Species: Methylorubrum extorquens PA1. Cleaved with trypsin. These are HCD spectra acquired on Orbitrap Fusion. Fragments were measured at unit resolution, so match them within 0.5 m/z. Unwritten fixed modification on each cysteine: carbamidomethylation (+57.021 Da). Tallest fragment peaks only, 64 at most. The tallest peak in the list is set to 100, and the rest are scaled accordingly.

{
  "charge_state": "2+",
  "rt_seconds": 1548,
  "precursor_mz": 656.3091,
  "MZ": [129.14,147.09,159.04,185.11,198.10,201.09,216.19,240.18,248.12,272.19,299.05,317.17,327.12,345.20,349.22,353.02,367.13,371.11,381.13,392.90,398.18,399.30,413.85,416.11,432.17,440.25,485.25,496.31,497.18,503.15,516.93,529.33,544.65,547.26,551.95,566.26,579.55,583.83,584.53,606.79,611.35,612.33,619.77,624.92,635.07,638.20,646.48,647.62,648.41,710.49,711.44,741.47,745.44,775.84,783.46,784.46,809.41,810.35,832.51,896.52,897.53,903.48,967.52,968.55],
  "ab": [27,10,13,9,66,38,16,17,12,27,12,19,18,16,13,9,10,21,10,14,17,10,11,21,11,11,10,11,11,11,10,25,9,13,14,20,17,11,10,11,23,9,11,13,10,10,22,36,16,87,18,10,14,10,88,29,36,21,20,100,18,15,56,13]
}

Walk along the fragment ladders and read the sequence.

Precursor (2+) at m/z 656.3091: neutral mass 1310.604 Da.

y ions: C-terminus first, starting mass water plus a proton (19.018):
y1 147.09: +128.07 = K/Q
y2 248.12: +101.03 = T
y3 349.22: +101.10 = T
y4 496.31: +147.09 = possibly F, or M(+15.99)
y5 611.35: +115.04 = D
y6 710.49: +99.14 = V
y7 809.41: +98.92 = V
y8 896.52: +87.11 = S
y9 967.52: +71.00 = A
From the end of the y ladder to the whole peptide (MH+): 344.09 = an unresolved gap

Series: b; read from: N-terminus; start: a proton (1.007):
b? 216.19: +215.18 = a gap (could be K/Q + S, or N + T, in either order)
b? 345.20: +129.01 = E
b? 416.11: +70.91 = A

That gives <gap 215.18>EASVVD<gap 147.09>TT(K/Q); these steps do not settle the rest.

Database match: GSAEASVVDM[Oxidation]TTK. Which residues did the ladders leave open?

Gap 215.18 -> GSA (215.091)
Gap 147.09 -> M[Oxidation] (147.035)
Peptide mass: 1310.602 Da (calculated).

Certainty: almost certain, 99%
Fragment assignments: y1-H2O (129.14); y1 (147.09); b3-H2O (198.10); b3 (216.19); y2 (248.12); a4 (317.17); b4-H2O (327.12); b4 (345.20); y3 (349.22); b5-H2O (398.18); b5 (416.11); b6-H2O (485.25); y4 (496.31); y11++ (584.53); y5 (611.35); y5 M+1 (612.33); prec-H2O++ (647.62); y6 (710.49); y6 M+1 (711.44); y7 (809.41); y7 M+1 (810.35); y8 (896.52); y8 M+1 (897.53); y9 (967.52); y9 M+1 (968.55)